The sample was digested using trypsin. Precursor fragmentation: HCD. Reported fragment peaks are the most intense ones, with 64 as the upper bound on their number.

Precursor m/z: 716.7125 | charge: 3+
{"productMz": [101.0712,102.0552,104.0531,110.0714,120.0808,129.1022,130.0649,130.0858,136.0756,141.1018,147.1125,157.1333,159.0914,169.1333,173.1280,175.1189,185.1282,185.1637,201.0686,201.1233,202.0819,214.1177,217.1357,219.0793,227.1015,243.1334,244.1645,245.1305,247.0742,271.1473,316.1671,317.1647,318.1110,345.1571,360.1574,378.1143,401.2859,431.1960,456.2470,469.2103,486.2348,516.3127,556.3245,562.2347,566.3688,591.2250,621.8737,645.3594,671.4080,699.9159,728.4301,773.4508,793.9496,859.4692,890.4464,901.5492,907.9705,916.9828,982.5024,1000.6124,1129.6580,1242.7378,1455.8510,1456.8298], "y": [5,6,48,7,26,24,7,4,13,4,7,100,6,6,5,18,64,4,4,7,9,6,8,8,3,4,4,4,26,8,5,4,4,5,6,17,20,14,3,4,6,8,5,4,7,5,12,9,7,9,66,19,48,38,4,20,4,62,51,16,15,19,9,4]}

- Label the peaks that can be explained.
  y1 +R (175.1189), y3 +IL (401.2859), y4 +D (516.3127), y5 +E (645.3594), y6 +K (773.4508), y7 +K (901.5492), y8 +V (1000.6124), y9 +E (1129.6580), y10 +L (1242.7378), y10++ (621.8737), y11++ +V (671.4080), y12++ +G (699.9159), y13 +G (1455.8510), y13++ (728.4301), y14++ +M (793.9496), y15++ +M (859.4692), y16++ +D (916.9828), y17++ +M (982.5024), b2 +AL (185.1282), b3 +M (316.1671), b4 +D (431.1960), b5 +M (562.2347), y9-H2O++ (556.3245), y16-H2O++ (907.9705), a2 (157.1333), internal GGV (214.1177), internal LM-CO (217.1357), internal MD-CO (219.0793), internal LE (243.1334), internal LM (245.1305), internal MD (247.0742), internal MGGV (345.1571), internal LMD (360.1574), internal MDM (378.1143), imm(E) (102.0552), imm(M) (104.0531)

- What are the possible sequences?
  ALMDMMGGVLEVKKEDILR
Estimated probability: 99%

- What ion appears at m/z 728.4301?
  Peak m/z 728.4301 -> y13++: the last 13 residues (GGVLEVKKEDILR), charge 2+.

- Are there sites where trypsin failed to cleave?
  2 found, after K13 and K14.

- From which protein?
  Cilia- and flagella-associated protein 43 (CFAP43, Q8NDM7), residues 1119 to 1137.